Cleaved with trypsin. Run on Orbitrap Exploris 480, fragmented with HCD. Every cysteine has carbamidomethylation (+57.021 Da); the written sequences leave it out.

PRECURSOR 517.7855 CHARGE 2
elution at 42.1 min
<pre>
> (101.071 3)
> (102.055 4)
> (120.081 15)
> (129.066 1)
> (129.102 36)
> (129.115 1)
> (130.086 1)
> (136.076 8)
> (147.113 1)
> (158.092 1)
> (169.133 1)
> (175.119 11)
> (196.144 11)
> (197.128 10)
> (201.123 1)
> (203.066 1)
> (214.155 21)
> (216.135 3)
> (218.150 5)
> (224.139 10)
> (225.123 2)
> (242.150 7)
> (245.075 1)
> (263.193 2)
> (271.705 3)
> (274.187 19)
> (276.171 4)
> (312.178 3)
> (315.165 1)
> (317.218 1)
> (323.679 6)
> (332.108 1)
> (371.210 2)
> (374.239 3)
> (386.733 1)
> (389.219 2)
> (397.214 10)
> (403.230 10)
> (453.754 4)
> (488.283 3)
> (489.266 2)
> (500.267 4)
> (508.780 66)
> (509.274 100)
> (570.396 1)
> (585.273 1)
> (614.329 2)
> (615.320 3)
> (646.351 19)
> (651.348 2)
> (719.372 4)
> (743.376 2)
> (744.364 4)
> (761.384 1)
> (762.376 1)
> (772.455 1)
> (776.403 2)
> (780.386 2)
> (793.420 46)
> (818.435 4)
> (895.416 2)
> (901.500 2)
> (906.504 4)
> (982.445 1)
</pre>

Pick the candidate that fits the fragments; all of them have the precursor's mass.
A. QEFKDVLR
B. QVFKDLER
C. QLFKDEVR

Answer: C

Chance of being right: 99%
Explained peaks: 175.119 is y1, 274.187 is y2, 403.230 is y3, 646.351 is y5, 323.679 is y5 2+, 793.420 is y6, 397.214 is y6 2+, 906.504 is y7, 453.754 is y7 2+, 242.150 is b2, 389.219 is b3, 761.384 is b6, 158.092 is y1-NH3, 315.165 is y5-NH3 2+, 224.139 is b2-H2O, 225.123 is b2-NH3, 371.210 is b3-H2O, 614.329 is b5-H2O, 615.320 is b5-NH3, 743.376 is b6-H2O, 101.071 is a1, 214.155 is a2, 508.780 is precursor-H2O 2+, 509.274 is precursor-NH3 2+, 245.075 is int(DE), 276.171 is int(FK), 102.055 is imm(E), 120.081 is imm(F), 129.115 is imm(R)